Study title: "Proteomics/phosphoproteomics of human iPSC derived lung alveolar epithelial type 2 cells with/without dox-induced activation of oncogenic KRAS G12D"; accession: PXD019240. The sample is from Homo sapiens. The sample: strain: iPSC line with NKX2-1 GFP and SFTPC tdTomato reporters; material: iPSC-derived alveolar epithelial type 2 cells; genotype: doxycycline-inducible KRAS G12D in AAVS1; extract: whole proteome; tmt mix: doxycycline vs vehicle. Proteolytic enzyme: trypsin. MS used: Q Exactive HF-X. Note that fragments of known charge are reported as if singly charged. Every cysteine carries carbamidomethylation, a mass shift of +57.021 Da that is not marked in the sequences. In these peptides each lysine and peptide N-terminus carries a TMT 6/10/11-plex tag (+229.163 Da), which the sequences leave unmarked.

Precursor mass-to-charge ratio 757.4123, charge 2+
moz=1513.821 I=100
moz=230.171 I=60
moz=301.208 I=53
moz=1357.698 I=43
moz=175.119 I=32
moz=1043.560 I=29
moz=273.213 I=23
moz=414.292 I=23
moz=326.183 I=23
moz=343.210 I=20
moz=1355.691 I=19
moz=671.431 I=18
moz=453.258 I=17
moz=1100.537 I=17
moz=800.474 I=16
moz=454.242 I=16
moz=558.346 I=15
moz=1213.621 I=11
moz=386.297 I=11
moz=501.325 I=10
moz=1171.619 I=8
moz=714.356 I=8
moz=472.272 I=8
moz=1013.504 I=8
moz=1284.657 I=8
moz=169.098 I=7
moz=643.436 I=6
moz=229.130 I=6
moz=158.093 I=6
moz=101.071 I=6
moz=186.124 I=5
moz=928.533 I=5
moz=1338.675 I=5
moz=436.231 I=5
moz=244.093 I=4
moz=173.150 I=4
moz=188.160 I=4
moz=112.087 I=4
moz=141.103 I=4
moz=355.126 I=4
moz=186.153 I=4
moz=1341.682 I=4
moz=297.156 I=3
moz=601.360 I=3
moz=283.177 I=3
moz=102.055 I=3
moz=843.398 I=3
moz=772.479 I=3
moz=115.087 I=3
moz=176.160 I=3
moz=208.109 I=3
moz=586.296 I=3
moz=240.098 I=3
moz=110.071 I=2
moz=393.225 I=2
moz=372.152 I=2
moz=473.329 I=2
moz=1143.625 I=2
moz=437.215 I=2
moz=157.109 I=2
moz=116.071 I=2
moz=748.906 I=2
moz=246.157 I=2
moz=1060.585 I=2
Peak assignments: 101.071 = imm(Q) | 102.055 = imm(E) | 112.087 = imm(R-NH3) | 141.103 = internal PA-CO | 157.109 = y1-H2O+ | 158.093 = y1-NH3+ | 169.098 = internal PA | 175.119 = y1+ | 229.130 = y2-NH3+ | 230.171 = whole tag | 244.093 = internal QD | 246.157 = y2+ | 273.213 = a1+ | 297.156 = internal QPA | 301.208 = b1+ | 326.183 = y3-NH3+ | 343.210 = y3+ | 372.152 = internal QDQ | 386.297 = a2+ | 414.292 = b2+ | 453.258 = y4-H2O+ | 454.242 = y4-NH3+ | 473.329 = a3+ | 501.325 = b3+ | 558.346 = b4+ | 586.296 = y5+ | 643.436 = a5+ | 671.431 = b5+ | 714.356 = y6+ | 748.906 = prec-NH3++ | 772.479 = a6+ | 800.474 = b6+ | 843.398 = y7+ | 928.533 = b7+ | 1013.504 = y9+ | 1043.560 = b8+ | 1100.537 = y10+ | 1143.625 = a9+ | 1171.619 = b9+ | 1213.621 = y11+ | 1513.821 = prec+
Hits:
1) AISGLEQDQPAR (0.99)
Elemental formula: C61[13C]4H109N18[15N]O22 | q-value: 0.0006 | Neutral mass: 1512.810 Da | Residues the ladder does not order: none